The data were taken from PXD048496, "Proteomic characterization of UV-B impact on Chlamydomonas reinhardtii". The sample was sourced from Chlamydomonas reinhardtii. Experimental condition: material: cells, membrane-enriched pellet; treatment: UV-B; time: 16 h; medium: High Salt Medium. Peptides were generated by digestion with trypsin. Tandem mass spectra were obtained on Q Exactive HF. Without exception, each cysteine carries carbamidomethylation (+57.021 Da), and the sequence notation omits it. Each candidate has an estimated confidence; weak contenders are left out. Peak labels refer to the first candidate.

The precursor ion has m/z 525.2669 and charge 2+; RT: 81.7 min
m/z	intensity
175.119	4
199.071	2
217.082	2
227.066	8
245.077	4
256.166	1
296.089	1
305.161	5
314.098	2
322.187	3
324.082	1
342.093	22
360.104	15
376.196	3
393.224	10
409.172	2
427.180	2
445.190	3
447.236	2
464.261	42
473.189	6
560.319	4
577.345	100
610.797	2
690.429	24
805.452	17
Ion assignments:
175.119 y(1)
217.082 a(2)
227.066 b(2)-H2O
245.077 b(2)
256.166 internal-LAA
305.161 y(2)-NH3
322.187 y(2)
342.093 b(3)-H2O
360.104 b(3)
376.196 y(3)-NH3
393.224 y(3)
445.190 a(4)
447.236 y(4)-NH3
464.261 y(4)
473.189 b(4)
560.319 y(5)-NH3
577.345 y(5)
690.429 y(6)
805.452 y(7)
Proposed peptide: [+27.9949]-DTDILAAFR (90%)
Mods: formylation on the N-terminus | Elemental formula: C46H72N12O16 | Error: +0.3 ppm | Bond coverage: 7 of 8 | Observed mass: 1048.519 Da